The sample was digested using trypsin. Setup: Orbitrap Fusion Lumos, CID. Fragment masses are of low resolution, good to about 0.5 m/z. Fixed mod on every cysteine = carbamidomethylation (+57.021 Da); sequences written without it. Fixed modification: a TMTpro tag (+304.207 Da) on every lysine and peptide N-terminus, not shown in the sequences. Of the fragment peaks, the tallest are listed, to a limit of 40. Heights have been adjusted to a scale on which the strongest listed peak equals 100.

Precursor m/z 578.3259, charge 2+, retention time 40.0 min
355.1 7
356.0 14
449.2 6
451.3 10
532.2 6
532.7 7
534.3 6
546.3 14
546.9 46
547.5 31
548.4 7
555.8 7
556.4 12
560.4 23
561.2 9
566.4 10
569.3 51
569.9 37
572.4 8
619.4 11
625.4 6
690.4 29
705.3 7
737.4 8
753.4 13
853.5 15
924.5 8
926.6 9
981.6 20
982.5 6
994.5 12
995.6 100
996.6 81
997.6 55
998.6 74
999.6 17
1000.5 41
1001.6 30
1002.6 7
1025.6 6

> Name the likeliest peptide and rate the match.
{"NSLAYQR": "98%"}

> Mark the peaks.
y3-NH3 = 449.2, precursor-H2O 2+ = 569.3, b3 = 619.4, b4 = 690.4, y6 = 737.4, b5 = 853.5, b6 = 981.6, b6 M+1 = 982.5

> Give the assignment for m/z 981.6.
The peak at m/z 981.6 comes from b6, that is, the first 6 residues (NSLAYQ), charge 1+.